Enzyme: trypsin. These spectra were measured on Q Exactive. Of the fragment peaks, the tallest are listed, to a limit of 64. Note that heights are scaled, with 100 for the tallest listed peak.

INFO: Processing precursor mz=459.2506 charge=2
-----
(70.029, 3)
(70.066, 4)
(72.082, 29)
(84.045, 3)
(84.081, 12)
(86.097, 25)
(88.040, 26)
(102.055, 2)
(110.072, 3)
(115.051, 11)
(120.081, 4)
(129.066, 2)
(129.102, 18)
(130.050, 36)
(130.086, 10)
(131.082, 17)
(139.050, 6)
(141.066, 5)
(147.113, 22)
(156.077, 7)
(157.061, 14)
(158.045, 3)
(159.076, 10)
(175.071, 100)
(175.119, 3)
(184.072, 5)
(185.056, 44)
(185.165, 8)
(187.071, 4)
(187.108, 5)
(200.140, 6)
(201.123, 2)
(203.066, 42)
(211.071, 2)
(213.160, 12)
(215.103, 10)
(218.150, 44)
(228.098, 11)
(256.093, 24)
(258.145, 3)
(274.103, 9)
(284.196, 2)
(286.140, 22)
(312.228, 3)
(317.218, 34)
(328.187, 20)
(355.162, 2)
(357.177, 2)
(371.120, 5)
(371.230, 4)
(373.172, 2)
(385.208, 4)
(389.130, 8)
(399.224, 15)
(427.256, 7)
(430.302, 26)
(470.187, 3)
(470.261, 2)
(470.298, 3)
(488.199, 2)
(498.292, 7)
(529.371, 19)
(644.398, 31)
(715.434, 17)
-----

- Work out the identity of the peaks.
  - y1, 147.113
- y2, 218.150
- y3, 317.218
- y4, 430.302
- y5, 529.371
- y6, 644.398
- y7, 715.434
- b2, 203.066
- b3, 274.103
- b4, 389.130
- b5, 488.199
- y1-H2O, 129.102
- y1-NH3, 130.086
- y2-H2O, 200.140
- y2-NH3, 201.123
- b2-H2O, 185.056
- b3-H2O, 256.093
- b4-H2O, 371.120
- b5-H2O, 470.187
- a1, 88.040
- a2, 175.071
- int(SA-CO), 131.082
- int(SA-H2O), 141.066
- int(SA), 159.076
- int(VI-CO), 185.165
- int(AD), 187.071
- int(DV-CO), 187.108
- int(VI), 213.160
- int(DV), 215.103
- int(IVA), 284.196
- int(ADV), 286.140
- int(VIV), 312.228
- int(DVI), 328.187
- int(SADV), 373.172
- int(ADVI), 399.224
- int(DVIV), 427.256
- V immonium, 72.082
- K-NH3 immonium, 84.081
- L/I immonium, 86.097

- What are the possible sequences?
  DSADVIVAK [firm, 99%]

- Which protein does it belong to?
  Protein disulfide-isomerase (p4hb, A0A8C4F6Q3), residues 448 to 456; it is shared, with other genes numbering 1.